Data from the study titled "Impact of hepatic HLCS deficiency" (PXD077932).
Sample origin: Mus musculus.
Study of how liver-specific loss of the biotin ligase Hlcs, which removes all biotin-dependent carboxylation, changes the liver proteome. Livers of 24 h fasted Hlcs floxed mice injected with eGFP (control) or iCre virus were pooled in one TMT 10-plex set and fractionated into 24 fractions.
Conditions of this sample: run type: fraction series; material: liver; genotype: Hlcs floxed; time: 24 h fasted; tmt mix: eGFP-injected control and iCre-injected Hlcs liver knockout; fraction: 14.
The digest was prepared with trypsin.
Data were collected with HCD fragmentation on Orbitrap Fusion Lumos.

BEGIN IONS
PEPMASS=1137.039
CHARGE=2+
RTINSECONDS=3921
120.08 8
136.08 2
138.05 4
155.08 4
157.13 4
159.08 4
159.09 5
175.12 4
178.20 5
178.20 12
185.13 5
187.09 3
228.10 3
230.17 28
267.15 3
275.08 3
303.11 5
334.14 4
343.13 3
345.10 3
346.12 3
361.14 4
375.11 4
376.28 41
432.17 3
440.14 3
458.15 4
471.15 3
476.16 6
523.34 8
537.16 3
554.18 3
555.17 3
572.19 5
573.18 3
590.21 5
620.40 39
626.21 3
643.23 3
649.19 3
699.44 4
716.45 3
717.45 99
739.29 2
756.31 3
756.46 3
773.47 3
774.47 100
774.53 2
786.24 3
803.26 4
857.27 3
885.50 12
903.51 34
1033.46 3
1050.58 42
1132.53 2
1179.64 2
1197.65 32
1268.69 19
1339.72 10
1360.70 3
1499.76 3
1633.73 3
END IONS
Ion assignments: 376.28 (y1 +K(+229.16)) | 523.34 (y2 +F) | 620.40 (y3 +P) | 717.45 (y4 +P) | 774.47 (y5 +G) | 903.51 (y6 +E) | 1050.58 (y7 +F) | 1197.65 (y8 +F) | 1268.69 (y9 +A) | 1339.72 (y10 +A) | 1499.76 (y11 +C(+57.02)) | 185.13 (b2 +LA) | 699.44 (y4-H2O) | 885.50 (y6-H2O) | 1179.64 (y8-H2O) | 756.31 (b8-H2O) | 157.13 (a2) | 155.08 (int GP) | 159.08 (int TG) | 275.08 (int NC(+57.02)) | 303.11 (int C(+57.02)AA) | 334.14 (int FEG) | 345.10 (int DDN) | 346.12 (int NC(+57.02)A) | 361.14 (int TGSD) | 375.11 (int GSDD) | 120.08 (imm(F)) | 230.17 (intact tag)
Best match: LATGSDDNC(+57.02)AAFFEGPPFK(+229.16)
Estimated probability: 99%
Elemental formula: C99[13C]4H150N23[15N]O32S; Monoisotopic mass: 2272.0673 Da; Backbone bonds with an ion: 12 of 18; Species: Mus musculus; Observed mass: 2272.063 Da; Order not fixed by the main ion series: L1-A2, T3-N8